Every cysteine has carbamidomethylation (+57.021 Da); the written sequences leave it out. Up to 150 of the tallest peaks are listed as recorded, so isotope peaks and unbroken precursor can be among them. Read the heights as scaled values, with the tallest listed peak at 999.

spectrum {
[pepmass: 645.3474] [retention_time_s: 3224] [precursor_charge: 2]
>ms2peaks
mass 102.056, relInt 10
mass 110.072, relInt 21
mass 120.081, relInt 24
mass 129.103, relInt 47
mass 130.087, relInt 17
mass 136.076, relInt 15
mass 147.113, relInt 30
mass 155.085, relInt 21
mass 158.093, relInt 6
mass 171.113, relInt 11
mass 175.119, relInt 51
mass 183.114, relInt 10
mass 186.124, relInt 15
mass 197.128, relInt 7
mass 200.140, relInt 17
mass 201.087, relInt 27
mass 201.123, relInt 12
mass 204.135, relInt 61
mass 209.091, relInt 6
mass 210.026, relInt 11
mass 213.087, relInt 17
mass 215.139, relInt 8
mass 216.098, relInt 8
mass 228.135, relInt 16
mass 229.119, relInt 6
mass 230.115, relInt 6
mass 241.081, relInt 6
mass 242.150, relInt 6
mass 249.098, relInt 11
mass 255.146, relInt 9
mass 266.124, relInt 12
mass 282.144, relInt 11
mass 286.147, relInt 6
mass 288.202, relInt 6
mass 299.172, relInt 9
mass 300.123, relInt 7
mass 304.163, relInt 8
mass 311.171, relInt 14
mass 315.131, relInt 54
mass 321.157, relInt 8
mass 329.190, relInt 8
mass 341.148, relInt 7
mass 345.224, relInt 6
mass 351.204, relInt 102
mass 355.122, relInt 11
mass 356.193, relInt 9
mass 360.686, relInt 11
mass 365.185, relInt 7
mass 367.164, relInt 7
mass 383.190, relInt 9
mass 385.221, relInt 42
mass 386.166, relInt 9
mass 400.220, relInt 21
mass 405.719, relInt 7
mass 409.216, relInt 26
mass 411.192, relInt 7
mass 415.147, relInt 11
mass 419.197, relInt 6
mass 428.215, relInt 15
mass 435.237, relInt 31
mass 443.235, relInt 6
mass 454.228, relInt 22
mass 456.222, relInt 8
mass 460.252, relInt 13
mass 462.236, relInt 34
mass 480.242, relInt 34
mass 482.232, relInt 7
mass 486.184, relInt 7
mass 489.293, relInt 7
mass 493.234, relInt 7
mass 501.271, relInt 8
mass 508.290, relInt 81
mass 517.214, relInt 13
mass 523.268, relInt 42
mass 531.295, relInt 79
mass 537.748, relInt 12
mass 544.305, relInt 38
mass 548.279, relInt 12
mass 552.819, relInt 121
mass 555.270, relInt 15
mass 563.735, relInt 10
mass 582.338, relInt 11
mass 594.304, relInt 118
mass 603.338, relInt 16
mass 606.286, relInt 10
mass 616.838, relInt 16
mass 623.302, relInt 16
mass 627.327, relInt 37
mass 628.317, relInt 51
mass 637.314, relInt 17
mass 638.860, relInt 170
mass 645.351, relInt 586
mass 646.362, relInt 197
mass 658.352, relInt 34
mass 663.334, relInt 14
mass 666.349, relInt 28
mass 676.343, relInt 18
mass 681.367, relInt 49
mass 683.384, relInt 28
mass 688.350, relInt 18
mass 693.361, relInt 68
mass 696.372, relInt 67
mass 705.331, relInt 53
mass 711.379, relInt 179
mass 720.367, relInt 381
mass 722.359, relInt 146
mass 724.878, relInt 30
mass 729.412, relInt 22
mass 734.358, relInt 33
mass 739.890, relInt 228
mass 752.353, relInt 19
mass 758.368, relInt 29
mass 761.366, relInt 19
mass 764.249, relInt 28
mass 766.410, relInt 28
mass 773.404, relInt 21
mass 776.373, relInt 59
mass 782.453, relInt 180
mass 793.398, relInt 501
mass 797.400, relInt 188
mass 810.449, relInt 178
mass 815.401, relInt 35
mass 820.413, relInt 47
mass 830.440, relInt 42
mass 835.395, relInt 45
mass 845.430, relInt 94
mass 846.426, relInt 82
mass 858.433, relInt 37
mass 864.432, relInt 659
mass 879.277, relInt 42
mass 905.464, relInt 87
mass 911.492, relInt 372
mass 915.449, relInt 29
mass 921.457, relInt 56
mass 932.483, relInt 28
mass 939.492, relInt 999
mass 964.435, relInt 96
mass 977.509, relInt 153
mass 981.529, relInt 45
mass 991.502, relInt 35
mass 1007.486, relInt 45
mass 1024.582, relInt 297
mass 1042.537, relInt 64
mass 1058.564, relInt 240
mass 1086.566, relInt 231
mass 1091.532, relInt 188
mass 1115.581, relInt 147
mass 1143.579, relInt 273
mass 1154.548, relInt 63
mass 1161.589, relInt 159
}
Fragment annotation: 102.06 [imm E], 120.08 [imm F], 129.10 [y1-H2O], 130.09 [y1-NH3], 147.11 [y1], 186.12 [y2-H2O], 201.12 [a2], 204.14 [y2], 229.12 [b2], 230.12 [internal AGT], 351.20 [y3], 356.19 [b7(2+)], 360.69 [y7-NH3(2+)], 385.22 [b3], 462.24 [y4-H2O], 480.24 [y4], 531.30 [y10(2+)], 645.35 [p(2+)], 663.33 [y6-NH3], 683.38 [a7], 711.38 [b7], 782.45 [a8], 810.45 [b8], 911.49 [a9], 939.49 [b9], 1058.56 [a10], 1086.57 [b10], 1115.58 [a11], 1143.58 [b11]
Rank 1: IDRPAGTVEFGK [secure]
Modifications: none
Theoretical neutral mass: 1288.6776 Da
Error: +2.1 ppm
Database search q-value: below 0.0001
Species: Toxoplasma gondii
Probable co-eluting peptide: HFGETVADPYR, charge 2, m/z 646.31; its peaks: 175.12 [y1], 435.24 [y3], 720.37 [y6], 1007.49 [y9], 1154.55 [y10]

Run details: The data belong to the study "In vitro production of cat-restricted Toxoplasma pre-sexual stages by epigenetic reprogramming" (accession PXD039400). Species listed for the study: Homo sapiens and Toxoplasma gondii RH. The sample: strain: RH AP2XII-1 mAID / AP2XI-2 mAID; material: infected human foreskin fibroblast cells; genotype: AP2XII-1 and AP2XI-2 conditional double knockdown (auxin-inducible degron); treatment: indole-3-acetic acid (AP2 depletion); time: 48 h; medium: DMEM with 10% fetal bovine serum. The sample was digested using trypsin. Which instrument? Q Exactive HF.